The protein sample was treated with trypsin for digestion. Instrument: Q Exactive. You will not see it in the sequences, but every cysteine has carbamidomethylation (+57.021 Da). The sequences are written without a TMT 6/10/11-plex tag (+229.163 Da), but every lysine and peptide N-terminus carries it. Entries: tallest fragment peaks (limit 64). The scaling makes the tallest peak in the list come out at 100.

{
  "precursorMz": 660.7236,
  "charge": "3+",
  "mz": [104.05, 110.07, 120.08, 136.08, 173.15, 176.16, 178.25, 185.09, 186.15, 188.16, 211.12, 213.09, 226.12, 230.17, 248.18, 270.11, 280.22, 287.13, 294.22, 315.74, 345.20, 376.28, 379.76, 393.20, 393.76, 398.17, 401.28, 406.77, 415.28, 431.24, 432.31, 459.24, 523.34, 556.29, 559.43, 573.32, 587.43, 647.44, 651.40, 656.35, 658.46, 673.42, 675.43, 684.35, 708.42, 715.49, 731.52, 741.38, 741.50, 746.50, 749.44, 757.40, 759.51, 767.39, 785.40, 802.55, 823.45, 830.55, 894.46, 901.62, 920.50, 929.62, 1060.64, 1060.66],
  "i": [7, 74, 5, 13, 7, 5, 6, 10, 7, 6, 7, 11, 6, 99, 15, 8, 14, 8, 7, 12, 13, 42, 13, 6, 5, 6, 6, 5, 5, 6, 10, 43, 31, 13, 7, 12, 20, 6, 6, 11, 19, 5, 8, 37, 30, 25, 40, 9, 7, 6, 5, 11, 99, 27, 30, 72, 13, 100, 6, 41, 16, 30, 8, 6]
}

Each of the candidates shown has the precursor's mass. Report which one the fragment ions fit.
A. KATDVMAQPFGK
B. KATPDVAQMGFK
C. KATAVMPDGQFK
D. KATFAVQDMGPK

Answer: C, KATAVMPDGQFK. b and y ion matches: 5 for A, 6 for B, 13 for C and 5 for D.

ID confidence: 99%
Fragment annotation: 104.05 imm M, 120.08 imm F, 230.17 intact tag, 270.11 internal-PDG, 294.22 b1++, 376.28 y1, 398.17 internal-PDGQ, 406.77 b4-H2O++, 523.34 y2, 559.43 a1, 587.43 b1, 651.40 y3, 658.46 b2, 708.42 y4, 731.52 a3, 741.50 b3-H2O, 759.51 b3, 802.55 a4, 823.45 y5, 830.55 b4, 901.62 a5, 920.50 y6, 929.62 b5, 1060.66 b6